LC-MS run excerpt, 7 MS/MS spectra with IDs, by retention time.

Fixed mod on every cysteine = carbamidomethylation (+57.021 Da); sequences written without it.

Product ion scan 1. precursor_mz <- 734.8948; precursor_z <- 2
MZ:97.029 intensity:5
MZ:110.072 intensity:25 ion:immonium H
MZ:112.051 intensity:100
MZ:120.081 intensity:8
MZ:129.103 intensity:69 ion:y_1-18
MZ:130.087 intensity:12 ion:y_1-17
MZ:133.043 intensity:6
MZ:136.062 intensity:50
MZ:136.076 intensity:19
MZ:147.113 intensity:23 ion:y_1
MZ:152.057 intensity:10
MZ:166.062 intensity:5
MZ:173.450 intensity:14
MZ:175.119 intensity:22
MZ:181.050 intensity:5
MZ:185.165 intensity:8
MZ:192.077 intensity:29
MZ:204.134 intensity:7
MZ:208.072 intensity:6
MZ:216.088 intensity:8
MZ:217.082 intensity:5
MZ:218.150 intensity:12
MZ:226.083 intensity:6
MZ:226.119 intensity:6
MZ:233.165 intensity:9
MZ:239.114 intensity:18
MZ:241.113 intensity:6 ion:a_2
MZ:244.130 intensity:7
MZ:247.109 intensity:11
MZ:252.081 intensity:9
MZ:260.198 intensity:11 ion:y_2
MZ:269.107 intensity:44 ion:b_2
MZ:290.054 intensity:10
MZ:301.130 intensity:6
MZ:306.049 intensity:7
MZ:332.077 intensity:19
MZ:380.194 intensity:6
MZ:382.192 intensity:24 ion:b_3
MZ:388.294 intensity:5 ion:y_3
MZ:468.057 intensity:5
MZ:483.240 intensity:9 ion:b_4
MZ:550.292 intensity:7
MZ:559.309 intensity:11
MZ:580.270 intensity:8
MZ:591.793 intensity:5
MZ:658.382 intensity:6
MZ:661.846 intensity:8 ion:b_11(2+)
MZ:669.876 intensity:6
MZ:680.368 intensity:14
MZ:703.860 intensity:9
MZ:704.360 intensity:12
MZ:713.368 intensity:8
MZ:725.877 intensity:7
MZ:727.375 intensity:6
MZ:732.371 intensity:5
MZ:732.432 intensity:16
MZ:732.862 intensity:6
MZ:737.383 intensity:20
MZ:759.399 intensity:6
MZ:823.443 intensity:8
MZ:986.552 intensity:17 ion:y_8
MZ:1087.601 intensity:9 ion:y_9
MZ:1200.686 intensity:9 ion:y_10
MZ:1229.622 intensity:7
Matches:
- MHLTPKEEDKLK - 99%
Molecular formula: C64H109N17O20S
Calculated monoisotopic mass: 1467.7755 Da
Error: -0.3 ppm
Matched intensity: 31%

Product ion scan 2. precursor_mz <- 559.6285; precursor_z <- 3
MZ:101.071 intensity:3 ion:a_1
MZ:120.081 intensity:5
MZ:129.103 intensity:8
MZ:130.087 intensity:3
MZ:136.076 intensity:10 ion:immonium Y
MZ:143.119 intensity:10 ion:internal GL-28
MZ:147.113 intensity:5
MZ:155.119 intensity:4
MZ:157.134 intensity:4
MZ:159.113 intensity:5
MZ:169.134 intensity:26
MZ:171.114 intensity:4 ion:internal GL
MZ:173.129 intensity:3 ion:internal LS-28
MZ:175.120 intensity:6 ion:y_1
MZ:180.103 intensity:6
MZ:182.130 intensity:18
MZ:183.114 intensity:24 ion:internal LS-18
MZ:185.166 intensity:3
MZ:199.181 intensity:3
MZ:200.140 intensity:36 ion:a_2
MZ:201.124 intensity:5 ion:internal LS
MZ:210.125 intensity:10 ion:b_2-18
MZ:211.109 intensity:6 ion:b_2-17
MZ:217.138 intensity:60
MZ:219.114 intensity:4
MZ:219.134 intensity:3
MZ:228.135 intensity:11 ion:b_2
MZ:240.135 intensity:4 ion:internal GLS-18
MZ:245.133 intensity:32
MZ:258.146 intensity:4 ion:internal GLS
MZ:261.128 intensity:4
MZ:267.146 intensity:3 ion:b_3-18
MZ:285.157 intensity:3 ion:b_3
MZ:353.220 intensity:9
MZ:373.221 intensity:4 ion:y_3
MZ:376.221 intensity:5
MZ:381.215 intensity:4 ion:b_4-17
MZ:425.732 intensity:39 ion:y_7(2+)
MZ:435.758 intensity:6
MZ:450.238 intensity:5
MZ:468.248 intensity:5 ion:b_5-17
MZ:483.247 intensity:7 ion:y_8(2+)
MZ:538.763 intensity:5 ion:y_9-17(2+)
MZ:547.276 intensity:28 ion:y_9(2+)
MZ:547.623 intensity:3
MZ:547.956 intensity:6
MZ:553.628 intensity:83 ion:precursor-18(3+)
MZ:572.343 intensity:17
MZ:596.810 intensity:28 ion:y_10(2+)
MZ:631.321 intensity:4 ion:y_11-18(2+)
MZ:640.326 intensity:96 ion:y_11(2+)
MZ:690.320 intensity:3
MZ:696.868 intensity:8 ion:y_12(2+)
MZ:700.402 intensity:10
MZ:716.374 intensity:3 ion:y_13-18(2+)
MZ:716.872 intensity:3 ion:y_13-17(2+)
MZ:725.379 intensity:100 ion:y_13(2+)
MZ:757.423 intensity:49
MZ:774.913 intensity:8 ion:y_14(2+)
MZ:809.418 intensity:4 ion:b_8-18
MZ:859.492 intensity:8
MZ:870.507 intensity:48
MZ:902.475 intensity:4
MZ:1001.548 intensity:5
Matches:
- QVGLSVQDGTYRPTR - 99%
Molecular formula: C71H117N23O24
Calculated monoisotopic mass: 1675.8642 Da
Error: -0.3 ppm
Matched intensity: 61%

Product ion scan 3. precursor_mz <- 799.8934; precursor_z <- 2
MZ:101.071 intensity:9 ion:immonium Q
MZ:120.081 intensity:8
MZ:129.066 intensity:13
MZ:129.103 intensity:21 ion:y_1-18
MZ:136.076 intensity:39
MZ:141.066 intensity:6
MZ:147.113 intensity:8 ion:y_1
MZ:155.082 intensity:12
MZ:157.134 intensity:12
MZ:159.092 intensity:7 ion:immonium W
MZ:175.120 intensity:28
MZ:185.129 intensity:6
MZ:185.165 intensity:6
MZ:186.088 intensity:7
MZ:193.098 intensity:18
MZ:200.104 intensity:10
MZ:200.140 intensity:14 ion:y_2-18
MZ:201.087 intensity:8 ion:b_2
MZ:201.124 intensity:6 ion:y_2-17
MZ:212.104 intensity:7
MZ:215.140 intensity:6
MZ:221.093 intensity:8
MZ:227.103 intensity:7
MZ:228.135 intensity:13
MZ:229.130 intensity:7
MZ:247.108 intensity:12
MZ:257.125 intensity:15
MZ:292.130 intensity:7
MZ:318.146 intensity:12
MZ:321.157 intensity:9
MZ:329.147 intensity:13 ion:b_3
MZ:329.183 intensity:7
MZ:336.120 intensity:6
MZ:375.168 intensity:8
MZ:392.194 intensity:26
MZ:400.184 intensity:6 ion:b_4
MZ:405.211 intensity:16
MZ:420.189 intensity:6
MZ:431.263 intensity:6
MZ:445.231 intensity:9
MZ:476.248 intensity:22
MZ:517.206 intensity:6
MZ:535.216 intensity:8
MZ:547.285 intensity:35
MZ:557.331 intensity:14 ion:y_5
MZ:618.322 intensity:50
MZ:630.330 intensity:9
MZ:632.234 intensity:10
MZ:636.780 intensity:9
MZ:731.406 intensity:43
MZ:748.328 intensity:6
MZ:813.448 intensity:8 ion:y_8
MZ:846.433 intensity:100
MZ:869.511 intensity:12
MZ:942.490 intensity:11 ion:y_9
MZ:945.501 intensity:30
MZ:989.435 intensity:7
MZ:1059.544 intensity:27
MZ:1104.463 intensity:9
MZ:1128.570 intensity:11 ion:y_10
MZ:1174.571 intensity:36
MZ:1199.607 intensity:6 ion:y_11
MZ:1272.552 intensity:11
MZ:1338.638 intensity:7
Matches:
- AEQAAWEAANPELAK - 90%
Molecular formula: C70H107N19O24
Calculated monoisotopic mass: 1597.7736 Da
Error: -0.9 ppm
Matched intensity: 15%

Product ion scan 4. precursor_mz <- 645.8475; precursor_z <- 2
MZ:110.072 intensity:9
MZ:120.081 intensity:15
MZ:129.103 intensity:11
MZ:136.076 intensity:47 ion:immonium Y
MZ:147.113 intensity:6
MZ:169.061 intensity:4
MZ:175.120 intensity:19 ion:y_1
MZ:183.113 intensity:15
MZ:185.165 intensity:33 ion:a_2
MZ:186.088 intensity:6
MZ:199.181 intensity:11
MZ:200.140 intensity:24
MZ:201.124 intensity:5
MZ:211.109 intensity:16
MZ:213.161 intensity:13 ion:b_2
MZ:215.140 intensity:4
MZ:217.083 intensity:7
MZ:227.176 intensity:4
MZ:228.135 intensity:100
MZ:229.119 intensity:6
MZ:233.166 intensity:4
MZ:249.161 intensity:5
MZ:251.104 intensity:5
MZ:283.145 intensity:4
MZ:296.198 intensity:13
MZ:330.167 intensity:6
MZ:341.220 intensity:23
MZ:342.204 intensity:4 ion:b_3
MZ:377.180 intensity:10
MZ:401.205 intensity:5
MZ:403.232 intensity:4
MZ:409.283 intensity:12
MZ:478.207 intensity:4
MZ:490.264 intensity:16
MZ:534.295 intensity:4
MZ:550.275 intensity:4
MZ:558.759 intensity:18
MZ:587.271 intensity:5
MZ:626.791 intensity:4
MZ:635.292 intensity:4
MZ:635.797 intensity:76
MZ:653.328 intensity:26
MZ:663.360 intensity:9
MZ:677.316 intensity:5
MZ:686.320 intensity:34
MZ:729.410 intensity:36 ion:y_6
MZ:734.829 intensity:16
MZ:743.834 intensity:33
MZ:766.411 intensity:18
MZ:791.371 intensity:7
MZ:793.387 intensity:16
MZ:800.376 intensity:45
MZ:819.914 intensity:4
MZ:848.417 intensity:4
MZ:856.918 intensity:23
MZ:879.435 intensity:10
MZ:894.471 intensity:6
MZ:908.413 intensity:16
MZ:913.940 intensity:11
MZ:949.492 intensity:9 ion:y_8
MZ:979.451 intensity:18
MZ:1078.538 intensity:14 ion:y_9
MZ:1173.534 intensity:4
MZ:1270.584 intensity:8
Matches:
- VIEGYPVLMNR - 90%
Molecular formula: C58H95N15O16S
Calculated monoisotopic mass: 1289.6802 Da
Error: +0.2 ppm
Matched intensity: 18%
Probable co-eluting peptide: LHNQGITDYQLYISDR [z=3] - 377.180 -> y_3 | 490.264 -> y_4 | 550.275 -> b_5 | 653.328 -> y_5 | 663.360 -> b_6 | 766.411 -> y_6 | 879.435 -> b_8 | 894.471 -> y_7

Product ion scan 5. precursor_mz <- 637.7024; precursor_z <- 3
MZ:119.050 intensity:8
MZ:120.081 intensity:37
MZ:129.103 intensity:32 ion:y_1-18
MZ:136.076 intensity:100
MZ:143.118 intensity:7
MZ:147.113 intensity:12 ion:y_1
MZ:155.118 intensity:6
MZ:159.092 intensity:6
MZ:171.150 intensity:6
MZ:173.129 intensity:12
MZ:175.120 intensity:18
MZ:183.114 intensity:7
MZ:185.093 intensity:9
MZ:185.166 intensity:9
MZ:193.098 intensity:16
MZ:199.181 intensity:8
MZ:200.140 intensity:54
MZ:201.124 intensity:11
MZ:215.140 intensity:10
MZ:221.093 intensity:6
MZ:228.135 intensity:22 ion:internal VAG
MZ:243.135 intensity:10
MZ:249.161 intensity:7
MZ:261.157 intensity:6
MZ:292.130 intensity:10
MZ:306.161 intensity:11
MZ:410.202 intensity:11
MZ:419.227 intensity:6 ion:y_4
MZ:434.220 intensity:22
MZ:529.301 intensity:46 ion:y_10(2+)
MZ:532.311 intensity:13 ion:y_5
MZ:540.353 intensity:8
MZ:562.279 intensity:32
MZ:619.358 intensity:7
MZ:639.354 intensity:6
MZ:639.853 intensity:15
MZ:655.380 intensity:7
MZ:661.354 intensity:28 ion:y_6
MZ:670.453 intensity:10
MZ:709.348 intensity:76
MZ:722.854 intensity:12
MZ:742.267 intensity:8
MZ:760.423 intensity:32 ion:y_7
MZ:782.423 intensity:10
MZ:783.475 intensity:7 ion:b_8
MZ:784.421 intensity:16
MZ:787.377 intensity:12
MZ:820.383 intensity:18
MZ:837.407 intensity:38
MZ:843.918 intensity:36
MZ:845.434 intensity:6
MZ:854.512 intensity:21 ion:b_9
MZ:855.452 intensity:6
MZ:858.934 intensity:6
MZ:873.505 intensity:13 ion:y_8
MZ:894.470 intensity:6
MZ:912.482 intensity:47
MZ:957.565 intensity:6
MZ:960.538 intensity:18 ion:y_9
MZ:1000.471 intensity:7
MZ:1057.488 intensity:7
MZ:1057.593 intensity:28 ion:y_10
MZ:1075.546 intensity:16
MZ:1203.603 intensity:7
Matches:
- IKNLSVAGAPSLVELNASK - 98%
Molecular formula: C84H147N23O27
Calculated monoisotopic mass: 1910.0837 Da
Error: +0.9 ppm
Matched intensity: 25%
Probable co-eluting peptide: KLNALDEAGYQFQQMR [z=3] - 175.120 -> y_1 | 306.161 -> y_2 | 434.220 -> y_3 | 540.353 -> b_5 | 562.279 -> y_4 | 655.380 -> b_6 | 709.348 -> y_5 | 784.421 -> b_7 | 837.407 -> y_6 | 912.482 -> b_9 | 1000.471 -> y_7 | 1057.488 -> y_8 | 1075.546 -> b_10 | 1203.603 -> b_11

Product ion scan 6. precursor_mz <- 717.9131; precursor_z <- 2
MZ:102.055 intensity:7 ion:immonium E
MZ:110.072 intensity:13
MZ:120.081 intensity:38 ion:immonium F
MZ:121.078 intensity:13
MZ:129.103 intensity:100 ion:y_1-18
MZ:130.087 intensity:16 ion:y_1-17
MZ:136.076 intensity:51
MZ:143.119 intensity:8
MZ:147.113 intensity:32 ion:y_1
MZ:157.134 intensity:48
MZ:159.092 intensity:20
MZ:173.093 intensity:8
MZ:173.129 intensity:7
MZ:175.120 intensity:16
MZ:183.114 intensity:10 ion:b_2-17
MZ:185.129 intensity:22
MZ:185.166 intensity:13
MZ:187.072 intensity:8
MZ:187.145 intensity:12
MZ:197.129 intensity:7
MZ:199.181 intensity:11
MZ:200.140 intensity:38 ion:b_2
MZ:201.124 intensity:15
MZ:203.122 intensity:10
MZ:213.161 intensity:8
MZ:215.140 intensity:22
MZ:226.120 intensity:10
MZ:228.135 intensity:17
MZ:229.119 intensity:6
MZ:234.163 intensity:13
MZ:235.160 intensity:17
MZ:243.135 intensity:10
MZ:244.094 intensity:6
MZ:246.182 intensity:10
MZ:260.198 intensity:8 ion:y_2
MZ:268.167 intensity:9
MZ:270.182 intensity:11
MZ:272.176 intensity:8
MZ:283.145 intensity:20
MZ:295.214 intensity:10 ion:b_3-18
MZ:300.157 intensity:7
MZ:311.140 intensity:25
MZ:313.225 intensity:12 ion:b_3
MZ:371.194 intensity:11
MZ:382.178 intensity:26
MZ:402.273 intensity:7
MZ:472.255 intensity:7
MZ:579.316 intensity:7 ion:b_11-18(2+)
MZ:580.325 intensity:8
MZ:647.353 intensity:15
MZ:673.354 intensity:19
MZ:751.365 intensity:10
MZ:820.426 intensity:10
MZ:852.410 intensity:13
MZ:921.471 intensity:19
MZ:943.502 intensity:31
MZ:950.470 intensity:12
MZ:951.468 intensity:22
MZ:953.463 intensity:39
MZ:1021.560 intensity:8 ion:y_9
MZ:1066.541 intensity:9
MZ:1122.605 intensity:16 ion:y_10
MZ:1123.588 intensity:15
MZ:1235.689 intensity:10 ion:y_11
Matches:
- AKLTTAEFIEAIK - 90%
Molecular formula: C66H111N15O20
Calculated monoisotopic mass: 1433.8130 Da
Error: -0.9 ppm
Matched intensity: 29%
Probable co-eluting peptide: AIEGLTTGDAFDVK [z=2] - 185.129 -> b_2 | 246.182 -> y_2 | 371.194 -> b_4 | 751.365 -> y_7 | 852.410 -> y_8 | 953.463 -> y_9 | 1066.541 -> y_10

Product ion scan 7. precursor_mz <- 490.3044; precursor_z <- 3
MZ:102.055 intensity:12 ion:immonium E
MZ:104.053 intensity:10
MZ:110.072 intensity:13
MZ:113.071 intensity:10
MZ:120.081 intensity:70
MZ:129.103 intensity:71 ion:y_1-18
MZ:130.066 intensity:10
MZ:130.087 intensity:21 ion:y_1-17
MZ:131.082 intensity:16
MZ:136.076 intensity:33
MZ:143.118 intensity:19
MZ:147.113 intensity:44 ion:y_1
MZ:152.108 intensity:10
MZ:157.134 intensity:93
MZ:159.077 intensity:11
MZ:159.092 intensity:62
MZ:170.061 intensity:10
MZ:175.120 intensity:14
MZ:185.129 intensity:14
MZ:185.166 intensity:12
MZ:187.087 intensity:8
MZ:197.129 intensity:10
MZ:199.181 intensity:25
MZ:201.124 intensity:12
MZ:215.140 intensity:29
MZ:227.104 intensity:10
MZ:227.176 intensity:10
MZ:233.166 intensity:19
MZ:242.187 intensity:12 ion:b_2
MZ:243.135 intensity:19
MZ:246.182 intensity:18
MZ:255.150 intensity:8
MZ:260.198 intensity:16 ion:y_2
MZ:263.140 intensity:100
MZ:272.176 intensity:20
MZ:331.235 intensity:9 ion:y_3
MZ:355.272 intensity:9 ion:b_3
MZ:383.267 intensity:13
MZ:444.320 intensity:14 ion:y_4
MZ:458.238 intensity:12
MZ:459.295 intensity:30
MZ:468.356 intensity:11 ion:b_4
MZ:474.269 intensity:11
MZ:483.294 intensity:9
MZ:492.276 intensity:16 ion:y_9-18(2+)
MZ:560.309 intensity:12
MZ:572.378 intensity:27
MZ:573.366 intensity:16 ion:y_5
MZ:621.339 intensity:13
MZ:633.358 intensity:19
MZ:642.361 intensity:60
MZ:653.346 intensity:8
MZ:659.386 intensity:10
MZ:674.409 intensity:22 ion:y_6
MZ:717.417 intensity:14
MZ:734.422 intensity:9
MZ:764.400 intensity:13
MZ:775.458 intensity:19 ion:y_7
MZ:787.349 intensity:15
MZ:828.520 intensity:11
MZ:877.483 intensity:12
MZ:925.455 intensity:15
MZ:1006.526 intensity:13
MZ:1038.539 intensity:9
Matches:
- LKLLPETTEIAIK - 99%
Molecular formula: C68H121N15O20
Calculated monoisotopic mass: 1467.8912 Da
Error: +0.1 ppm
Matched intensity: 22%

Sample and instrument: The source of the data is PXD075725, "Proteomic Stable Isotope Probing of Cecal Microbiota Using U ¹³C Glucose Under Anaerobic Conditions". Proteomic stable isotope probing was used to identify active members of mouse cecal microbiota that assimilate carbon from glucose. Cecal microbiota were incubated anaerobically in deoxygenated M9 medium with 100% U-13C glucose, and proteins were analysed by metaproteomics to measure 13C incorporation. Recorded for this sample: organism: mouse cecal microbiota; treatment: 100% U-13C glucose labelling; medium: deoxygenated M9 medium with 0.3 g/L sodium thioglycolate; setting: anaerobic incubation. The protease used was trypsin. Instrument: Orbitrap Fusion Lumos; fragmentation: HCD.